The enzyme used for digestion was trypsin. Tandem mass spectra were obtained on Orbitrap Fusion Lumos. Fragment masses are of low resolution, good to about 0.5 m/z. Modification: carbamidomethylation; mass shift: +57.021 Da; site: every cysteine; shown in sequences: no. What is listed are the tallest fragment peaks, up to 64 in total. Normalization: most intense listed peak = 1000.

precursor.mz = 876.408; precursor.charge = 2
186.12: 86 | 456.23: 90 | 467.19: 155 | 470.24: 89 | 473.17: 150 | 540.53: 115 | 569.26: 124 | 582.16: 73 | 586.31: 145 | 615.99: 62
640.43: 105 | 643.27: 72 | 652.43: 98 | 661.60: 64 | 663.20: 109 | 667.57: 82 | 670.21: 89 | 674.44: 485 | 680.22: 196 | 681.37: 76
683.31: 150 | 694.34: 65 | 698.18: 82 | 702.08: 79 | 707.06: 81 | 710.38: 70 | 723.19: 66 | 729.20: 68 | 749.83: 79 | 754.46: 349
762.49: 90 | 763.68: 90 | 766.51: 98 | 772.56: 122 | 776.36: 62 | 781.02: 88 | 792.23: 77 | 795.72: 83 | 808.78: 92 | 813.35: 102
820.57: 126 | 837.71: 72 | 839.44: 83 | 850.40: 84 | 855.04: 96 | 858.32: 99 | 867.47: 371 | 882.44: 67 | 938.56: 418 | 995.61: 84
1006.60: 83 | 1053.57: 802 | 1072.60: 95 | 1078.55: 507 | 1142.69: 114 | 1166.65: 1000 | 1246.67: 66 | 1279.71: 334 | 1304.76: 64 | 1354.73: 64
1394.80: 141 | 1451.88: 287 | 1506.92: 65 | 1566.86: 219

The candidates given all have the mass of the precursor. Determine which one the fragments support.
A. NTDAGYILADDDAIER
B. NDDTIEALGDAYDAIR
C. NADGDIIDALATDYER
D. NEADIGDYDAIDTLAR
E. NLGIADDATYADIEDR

C fits best.

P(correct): 0.99
Identified fragments: 1166.65 (y(10)); 1053.57 (y(9)); 938.56 (y(8)); 754.46 (y(6)); 1279.71 (y(11)); 1451.88 (y(13)); 1566.86 (y(14)); 467.19 (y(3)); 683.31 (y(5)); 473.17 (b(5)); 586.31 (b(6)); 1394.80 (y(12)); 569.26 (b(6)-NH3); 1142.69 (a(12)); 640.43 (y(11)++); 456.23 (b(5)-NH3); 186.12 (b(2)); 850.40 (y(7)-NH3); 698.18 (y(12)++)